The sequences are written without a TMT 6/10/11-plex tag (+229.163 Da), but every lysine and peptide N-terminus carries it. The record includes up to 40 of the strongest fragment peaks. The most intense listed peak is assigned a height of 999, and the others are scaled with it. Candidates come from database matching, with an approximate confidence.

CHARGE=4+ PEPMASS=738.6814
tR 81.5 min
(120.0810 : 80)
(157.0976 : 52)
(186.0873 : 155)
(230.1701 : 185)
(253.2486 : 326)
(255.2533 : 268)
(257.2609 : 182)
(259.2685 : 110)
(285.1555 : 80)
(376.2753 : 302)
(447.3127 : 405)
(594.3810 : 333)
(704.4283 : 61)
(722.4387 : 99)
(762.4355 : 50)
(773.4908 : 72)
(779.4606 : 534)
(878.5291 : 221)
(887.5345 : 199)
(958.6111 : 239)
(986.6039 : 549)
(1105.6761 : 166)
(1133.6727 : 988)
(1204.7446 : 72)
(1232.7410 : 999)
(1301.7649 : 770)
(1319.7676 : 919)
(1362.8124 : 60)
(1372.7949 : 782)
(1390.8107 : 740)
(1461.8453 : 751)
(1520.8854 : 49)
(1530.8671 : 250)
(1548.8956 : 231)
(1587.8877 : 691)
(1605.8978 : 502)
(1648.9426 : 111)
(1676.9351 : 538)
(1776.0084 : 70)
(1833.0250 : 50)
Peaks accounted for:
immonium F: 120.0810
int(VG): 157.0976
int(GQ): 186.0873
whole tag: 230.1701
int(VGQ): 285.1555
y(1): 376.2753
y(2): 447.3127
y(3): 594.3810
y(4)-H2O: 704.4283
y(4): 722.4387
y(5)-NH3: 762.4355
b(3): 773.4908
y(5): 779.4606
y(6): 878.5291
b(4): 887.5345
a(5): 958.6111
b(5): 986.6039
a(6): 1105.6761
b(6): 1133.6727
a(7): 1204.7446
b(7): 1232.7410
b(8)-H2O: 1301.7649
b(8): 1319.7676
a(9): 1362.8124
b(9)-H2O: 1372.7949
b(9): 1390.8107
b(10): 1461.8453
b(11)-H2O: 1530.8671
b(12)-H2O: 1587.8877
b(12): 1605.8978
a(13): 1648.9426
b(13): 1676.9351
b(14): 1776.0084
b(15): 1833.0250
Putative peptide: KGENVFVSAASGAVGQLVGQFAK
Est. probability: 0.99
PTMs: only the fixed ones | Elemental formula: C125[13C]12H222N31[15N]3O37 | Bond coverage: 18 of 22

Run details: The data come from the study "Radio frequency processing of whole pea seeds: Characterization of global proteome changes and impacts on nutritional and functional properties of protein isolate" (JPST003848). The sample comes from Lathyrus oleraceus subsp. oleraceus. Sample details: material: seed protein isolate. The protease here was trypsin. What were the spectra measured on? Q Exactive.